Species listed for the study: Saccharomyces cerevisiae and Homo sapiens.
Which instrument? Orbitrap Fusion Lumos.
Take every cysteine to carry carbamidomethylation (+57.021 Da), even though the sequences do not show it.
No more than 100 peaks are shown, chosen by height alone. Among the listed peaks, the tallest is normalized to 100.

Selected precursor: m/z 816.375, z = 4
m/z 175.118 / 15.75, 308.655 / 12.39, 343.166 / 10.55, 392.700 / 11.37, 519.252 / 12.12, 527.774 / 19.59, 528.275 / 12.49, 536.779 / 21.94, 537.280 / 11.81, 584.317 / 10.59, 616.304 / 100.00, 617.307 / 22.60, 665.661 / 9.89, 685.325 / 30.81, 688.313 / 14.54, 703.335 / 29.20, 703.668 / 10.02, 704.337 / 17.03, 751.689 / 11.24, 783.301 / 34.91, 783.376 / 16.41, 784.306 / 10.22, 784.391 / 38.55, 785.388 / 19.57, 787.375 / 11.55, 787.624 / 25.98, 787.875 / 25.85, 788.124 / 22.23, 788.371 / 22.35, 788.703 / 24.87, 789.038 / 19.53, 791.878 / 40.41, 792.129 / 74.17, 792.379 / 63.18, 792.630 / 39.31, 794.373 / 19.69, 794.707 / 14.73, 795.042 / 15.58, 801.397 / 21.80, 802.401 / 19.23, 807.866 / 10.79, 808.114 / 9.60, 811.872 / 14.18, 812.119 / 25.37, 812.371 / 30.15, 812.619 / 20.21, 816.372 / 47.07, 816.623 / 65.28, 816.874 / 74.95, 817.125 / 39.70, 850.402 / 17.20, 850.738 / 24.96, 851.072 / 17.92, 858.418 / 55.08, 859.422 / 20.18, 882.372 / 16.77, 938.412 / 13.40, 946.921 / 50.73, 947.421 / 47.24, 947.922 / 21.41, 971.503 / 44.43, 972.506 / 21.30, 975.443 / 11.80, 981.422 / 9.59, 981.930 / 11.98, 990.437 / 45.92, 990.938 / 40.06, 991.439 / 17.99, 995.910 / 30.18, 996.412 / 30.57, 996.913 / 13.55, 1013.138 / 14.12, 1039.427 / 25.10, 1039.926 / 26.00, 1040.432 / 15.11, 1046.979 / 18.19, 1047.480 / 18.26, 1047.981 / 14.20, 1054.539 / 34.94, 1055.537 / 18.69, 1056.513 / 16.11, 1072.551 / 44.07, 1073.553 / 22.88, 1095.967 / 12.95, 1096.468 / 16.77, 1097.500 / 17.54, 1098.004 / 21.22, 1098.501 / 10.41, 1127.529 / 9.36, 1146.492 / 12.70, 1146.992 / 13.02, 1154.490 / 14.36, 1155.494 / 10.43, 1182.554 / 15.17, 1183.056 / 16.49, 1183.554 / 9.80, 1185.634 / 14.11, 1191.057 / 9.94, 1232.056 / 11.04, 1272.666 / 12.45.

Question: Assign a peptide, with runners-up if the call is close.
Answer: KLDEDSIGLTLSPDKDHEDGSQVS[Phospho]PTQDR (secure, 99%)

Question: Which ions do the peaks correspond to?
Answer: 175.118 [y1], 519.252 [y4], 616.304 [y5], 308.655 [y5^2+], 783.301 [y6], 882.372 [y7], 1154.490 [y10], 995.910 [y17^2+], 1039.427 [y18^2+], 1095.967 [y19^2+], 1146.492 [y20^2+], 688.313 [b6], 801.397 [b7], 858.418 [b8], 971.503 [b9], 1072.551 [b10], 536.779 [b10^2+], 1185.634 [b11], 1272.666 [b12], 751.689 [b21^3+], 1191.057 [b22^2+], 794.373 [b22^3+], 685.325 [y6-98], 343.166 [y6-98^2+], 1056.513 [y10-98], 946.921 [y17-98^2+], 990.437 [y18-98^2+], 1046.979 [y19-98^2+], 1054.539 [b10-18], 527.774 [b10-18^2+], 584.317 [b11-18^2+], 1182.554 [b22-17^2+], 791.878 [prec-98^4+], 811.872 [prec-18^4+], 812.119 [prec-17^4+], 816.372 [prec^4+], 528.275 [b10-18^2+ 13C], 537.280 [b10^2+ 13C], 617.307 [y5 13C], 784.306 [y6 13C], 792.129 [prec-98^4+ 13C], 792.379 [prec-98^4+ 13C2], 792.630 [prec-98^4+ 13C3], 794.707 [b22^3+ 13C], 795.042 [b22^3+ 13C2], 802.401 [b7 13C], 812.371 [prec-17^4+ 13C], 812.619 [prec-17^4+ 13C2], 816.623 [prec^4+ 13C], 816.874 [prec^4+ 13C2], 817.125 [prec^4+ 13C3], 859.422 [b8 13C], 947.421 [y17-98^2+ 13C], 947.922 [y17-98^2+ 13C2], 972.506 [b9 13C], 990.938 [y18-98^2+ 13C], 991.439 [y18-98^2+ 13C2], 996.412 [y17^2+ 13C], 996.913 [y17^2+ 13C2], 1039.926 [y18^2+ 13C], 1040.432 [y18^2+ 13C2], 1047.480 [y19-98^2+ 13C], 1047.981 [y19-98^2+ 13C2], 1055.537 [b10-18 13C], 1073.553 [b10 13C], 1096.468 [y19^2+ 13C], 1146.992 [y20^2+ 13C], 1155.494 [y10 13C], 1183.056 [b22-17^2+ 13C], 1183.554 [b22-17^2+ 13C2]

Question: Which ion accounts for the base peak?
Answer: m/z 616.304 = y5; the last 5 residues (PTQDR), charge 1+.

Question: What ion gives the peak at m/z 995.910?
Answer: It is y17^2+ at m/z 995.910: the last 17 residues (PDKDHEDGSQVSPTQDR), charge 2+.